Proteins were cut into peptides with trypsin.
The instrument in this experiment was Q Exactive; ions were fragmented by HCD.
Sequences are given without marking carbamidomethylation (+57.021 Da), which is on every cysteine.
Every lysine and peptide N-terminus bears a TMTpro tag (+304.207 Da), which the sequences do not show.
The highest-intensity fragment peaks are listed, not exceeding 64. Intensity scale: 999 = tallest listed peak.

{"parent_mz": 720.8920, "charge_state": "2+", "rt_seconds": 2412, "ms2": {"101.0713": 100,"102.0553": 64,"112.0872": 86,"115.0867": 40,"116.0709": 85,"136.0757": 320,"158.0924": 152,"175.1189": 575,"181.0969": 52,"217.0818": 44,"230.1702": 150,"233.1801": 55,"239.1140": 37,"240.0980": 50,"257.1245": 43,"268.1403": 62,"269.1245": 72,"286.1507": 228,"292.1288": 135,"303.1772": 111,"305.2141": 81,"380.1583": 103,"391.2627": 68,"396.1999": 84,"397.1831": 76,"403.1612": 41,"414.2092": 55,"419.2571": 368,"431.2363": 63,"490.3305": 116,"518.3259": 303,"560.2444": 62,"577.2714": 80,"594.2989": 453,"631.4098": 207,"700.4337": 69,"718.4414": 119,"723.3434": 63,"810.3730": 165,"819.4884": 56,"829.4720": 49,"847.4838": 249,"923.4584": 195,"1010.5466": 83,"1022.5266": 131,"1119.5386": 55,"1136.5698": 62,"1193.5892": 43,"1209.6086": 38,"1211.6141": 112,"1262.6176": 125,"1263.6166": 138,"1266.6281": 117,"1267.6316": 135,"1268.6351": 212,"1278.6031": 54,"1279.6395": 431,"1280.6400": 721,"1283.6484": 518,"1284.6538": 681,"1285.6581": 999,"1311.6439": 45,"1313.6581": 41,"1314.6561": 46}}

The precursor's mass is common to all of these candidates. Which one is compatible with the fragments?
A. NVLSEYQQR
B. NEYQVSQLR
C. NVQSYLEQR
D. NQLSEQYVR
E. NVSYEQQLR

Best fit: A
Number of matched b and y ions: 14 for A, 3 for B, 6 for C, 3 for D and 5 for E.

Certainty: 99%
Peak assignments: 101.0713 = imm Q, 102.0553 = imm E, 112.0872 = imm R-NH3, 136.0757 = imm Y, 158.0924 = y1-NH3, 175.1189 = y1, 217.0818 = internal-SE, 257.1245 = internal-QQ, 286.1507 = y2-NH3, 292.1288 = internal-YQ, 303.1772 = y2, 305.2141 = cleaved tag, 391.2627 = a1, 414.2092 = y3-NH3, 419.2571 = b1, 431.2363 = y3, 490.3305 = a2, 518.3259 = b2, 577.2714 = y4-NH3, 594.2989 = y4, 631.4098 = b3, 700.4337 = b4-H2O, 718.4414 = b4, 723.3434 = y5, 810.3730 = y6, 819.4884 = a5, 829.4720 = b5-H2O, 847.4838 = b5, 923.4584 = y7, 1010.5466 = b6, 1022.5266 = y8